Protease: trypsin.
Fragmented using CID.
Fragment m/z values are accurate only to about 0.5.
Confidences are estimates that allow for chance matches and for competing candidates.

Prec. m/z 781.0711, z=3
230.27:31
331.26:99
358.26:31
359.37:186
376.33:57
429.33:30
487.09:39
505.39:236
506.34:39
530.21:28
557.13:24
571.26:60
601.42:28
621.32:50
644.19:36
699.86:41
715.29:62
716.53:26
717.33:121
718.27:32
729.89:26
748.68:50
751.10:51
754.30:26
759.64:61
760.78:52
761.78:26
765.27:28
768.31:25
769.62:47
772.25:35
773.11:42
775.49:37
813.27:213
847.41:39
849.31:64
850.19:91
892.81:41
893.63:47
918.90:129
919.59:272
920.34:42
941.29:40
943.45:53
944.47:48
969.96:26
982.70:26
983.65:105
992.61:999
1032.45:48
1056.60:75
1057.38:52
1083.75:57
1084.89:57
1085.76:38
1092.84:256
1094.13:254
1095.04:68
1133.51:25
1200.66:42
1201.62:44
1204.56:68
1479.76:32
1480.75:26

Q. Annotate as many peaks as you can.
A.
y1 376.33
y2 505.39
y4 717.33
y8 1200.66
b10^2+ 699.86
b11^2+ 748.68
b12^2+ 813.27
b14^2+ 918.90
b15^2+ 983.65
a1 331.26
y2 13C 506.34
y4 13C 718.27

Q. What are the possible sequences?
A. (+229.16)-EPTSPPFRPC(+57.02)PEPDEK(+229.16) 99%

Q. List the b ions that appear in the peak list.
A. b10, b11, b12, b14 and b15.

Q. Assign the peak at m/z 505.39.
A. Assignment for m/z 505.39: y2, i.e. the last 2 residues (EK), charge 1+.